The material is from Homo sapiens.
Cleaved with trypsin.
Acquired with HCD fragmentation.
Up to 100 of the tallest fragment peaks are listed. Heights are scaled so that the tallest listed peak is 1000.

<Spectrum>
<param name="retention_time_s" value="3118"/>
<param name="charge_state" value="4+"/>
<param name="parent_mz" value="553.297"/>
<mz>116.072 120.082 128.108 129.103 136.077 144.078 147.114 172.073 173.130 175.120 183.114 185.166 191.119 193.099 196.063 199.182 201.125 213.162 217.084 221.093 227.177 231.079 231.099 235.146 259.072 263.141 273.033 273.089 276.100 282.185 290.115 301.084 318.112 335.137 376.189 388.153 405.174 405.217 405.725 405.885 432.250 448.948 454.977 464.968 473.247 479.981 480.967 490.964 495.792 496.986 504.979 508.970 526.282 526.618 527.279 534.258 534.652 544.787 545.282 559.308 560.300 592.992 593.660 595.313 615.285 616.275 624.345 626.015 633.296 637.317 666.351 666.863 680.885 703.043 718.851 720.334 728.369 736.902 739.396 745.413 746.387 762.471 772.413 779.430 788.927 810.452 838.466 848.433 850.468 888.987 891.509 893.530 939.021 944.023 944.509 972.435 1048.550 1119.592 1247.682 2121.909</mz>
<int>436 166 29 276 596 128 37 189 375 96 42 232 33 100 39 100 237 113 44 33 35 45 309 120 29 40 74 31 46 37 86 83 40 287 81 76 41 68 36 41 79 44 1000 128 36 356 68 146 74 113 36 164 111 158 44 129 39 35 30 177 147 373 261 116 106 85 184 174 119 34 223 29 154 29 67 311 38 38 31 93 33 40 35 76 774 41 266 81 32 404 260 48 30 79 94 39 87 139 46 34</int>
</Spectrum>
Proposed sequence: NGYVTVSEIKASLKWETER
Estimated confidence: 99%
Lower-ranked matches: nothing close
Chemical formula: C98H156N26O32
Intensity explained: 40%
Protein: Vacuolar-sorting protein SNF8 (SNF8, Q96H20)
Protein positions: 190-208
Assigned peaks: 136.08 [Y immonium], 144.08 [a(2)], 172.07 [b(2)], 175.12 [y(1)], 318.11 [b(3)-NH3], 335.14 [b(3)], 405.22 [y(3)], 526.28 [y(13)³⁺], 526.62 [y(13)³⁺ isotope], 534.26 [y(4)], 559.31 [y(14)³⁺], 560.30 [y(9)²⁺], 592.99 [y(15)³⁺], 624.35 [y(10)²⁺], 626.02 [y(16)³⁺], 680.89 [y(11)²⁺], 720.33 [y(5)], 745.41 [y(12)²⁺], 788.93 [y(13)²⁺], 838.47 [y(14)²⁺], 848.43 [y(6)], 888.99 [y(15)²⁺], 1048.55 [y(8)], 1119.59 [y(9)], 1247.68 [y(10)]